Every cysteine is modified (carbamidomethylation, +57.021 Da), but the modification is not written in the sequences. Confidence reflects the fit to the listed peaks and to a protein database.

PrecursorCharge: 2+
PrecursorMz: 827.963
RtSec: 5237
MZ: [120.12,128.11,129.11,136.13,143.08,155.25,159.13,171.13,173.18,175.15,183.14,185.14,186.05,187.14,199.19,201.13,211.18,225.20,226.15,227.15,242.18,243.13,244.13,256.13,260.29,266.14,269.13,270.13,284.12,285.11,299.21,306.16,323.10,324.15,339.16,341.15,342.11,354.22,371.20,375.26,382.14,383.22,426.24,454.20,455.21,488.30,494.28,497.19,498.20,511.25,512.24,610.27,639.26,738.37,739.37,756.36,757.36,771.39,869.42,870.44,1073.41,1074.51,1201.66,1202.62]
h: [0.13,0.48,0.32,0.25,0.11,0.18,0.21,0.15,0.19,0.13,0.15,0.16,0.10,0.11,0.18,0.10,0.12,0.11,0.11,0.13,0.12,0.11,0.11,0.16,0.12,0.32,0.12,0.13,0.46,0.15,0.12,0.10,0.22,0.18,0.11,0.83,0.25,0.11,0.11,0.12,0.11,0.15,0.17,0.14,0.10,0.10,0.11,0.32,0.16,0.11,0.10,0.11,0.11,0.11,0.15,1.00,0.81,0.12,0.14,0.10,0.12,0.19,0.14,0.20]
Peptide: (ac)-IQGIGAGFIPGNLDLK
P(correct): 85%
Lower-ranked matches: something else 15%
Mods: acetylation on the N-terminus
Formula: C76H123N19O22
Calculated monoisotopic mass: 1653.9090 Da
Bond coverage: 11 of 15
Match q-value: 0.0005
Measured neutral mass: 1653.911 Da
Order not fixed by the main ion series: I1-Q2, P10-N12, L15-K16
Assignments: 120.12 (imm F); 128.11 (a(1)); 242.18 (y(2)-18); 256.13 (a(2)); 260.29 (y(2)); 266.14 (b(2)-18); 284.12 (b(2)); 323.10 (b(3)-18); 341.15 (b(3)); 375.26 (y(3)); 426.24 (a(4) or y(8)-18^2); 454.20 (b(4)); 488.30 (y(4)); 494.28 (b(5)-17); 511.25 (b(5)); 639.26 (b(7)); 738.37 (y(7)-18); 739.37 (y(7)-17); 756.36 (y(7)); 869.42 (y(8)); 1073.41 (y(10)); 1201.66 (y(12))

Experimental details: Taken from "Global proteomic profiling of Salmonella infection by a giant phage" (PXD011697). The specimen is from Salmonella phage SPN3US. Proteins were cut into peptides with trypsin. Measured on Orbitrap Fusion Lumos. Fragment m/z values are accurate only to about 0.5.